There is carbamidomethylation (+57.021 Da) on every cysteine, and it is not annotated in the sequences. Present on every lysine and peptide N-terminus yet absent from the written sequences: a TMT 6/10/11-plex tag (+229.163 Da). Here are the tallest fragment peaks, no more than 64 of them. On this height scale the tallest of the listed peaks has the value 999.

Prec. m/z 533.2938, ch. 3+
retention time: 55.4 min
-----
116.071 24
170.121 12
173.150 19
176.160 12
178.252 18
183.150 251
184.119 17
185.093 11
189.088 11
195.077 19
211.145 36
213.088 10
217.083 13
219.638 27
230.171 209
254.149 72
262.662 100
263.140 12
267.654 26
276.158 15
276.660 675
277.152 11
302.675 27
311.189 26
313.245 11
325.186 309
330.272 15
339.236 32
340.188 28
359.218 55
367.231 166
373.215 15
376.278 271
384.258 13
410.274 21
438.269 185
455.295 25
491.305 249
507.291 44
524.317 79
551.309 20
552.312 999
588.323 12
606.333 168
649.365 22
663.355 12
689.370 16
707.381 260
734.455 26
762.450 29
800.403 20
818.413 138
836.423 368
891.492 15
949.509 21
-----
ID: HANPIETDDK - 0.99
Formula: C63[13C]8H114N16[15N]2O23 | Calculated mass: 1596.8513 Da | Share of listed intensity explained: 89% | Cleavages seen: 9 of 9 | Peptide ends: one end was not made by the enzyme
Fragment annotation: int. PI-CO 183.15; b1++ 184.12; int. TD-CO 189.09; int. PI 211.15; int. TD 217.08; b2++ 219.64; whole tag 230.17; b3-H2O++ 267.65; b3++ 276.66; b4++ 325.19; a1 339.24; int. PIE 340.19; b1 367.23; b5-NH3++ 373.22; y1 376.28; a2 410.27; b2 438.27; y2 491.31; a3 524.32; b3 552.31; y3-H2O 588.32; y3 606.33; b4 649.37; y4-H2O 689.37; y4 707.38; a5 734.46; b5 762.45; y5-H2O 818.41; y5 836.42; b6 891.49; y6 949.51

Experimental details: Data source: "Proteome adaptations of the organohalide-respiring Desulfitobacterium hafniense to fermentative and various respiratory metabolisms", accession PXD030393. Sample origin: Desulfitobacterium hafniense DCB-2. Recorded for this sample: strain: DCB-2; material: cells; extract: OFF-Gel peptide fraction; fraction: 03. The digestion used trypsin. MS2 spectra: HCD, acquired on Orbitrap Fusion Lumos.